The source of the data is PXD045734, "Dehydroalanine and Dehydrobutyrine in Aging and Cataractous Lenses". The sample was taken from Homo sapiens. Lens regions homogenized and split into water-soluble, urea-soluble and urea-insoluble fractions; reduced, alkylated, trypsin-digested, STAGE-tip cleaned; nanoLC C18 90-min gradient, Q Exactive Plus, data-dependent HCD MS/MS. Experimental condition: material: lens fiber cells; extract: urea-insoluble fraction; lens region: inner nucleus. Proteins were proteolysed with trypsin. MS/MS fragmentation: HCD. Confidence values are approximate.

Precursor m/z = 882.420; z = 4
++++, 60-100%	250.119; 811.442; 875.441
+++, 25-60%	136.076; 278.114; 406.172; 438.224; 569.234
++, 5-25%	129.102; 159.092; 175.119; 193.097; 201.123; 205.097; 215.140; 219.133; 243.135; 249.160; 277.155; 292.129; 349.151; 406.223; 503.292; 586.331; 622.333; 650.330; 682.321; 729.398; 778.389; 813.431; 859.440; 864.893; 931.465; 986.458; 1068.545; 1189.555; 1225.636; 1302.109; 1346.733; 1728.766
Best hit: [Carbamidomethyl]-GYQYLLEPGDFRHWNEWGAFQPQM[Oxidation]QSLR [40%]
Annotation: {"y7": 875.44, "a2": 250.12, "y7-CH4SO": 811.44, "imm Y": 136.08, "y7(2+)": 438.22, "b3": 406.17, "b2": 278.11, "b4": 569.23, "internal YQ": 292.13, "internal YL": 277.16, "y7-CH4SO(2+)": 406.22, "imm W": 159.09, "y4": 503.29, "y1": 175.12, "y5": 650.33, "y5-CH4SO": 586.33, "y6": 778.39, "y21(2+)": 1302.11, "b5": 682.32, "internal LE-CO": 215.14, "internal SL": 201.12, "internal YL-CO": 249.16, "internal LE": 243.14}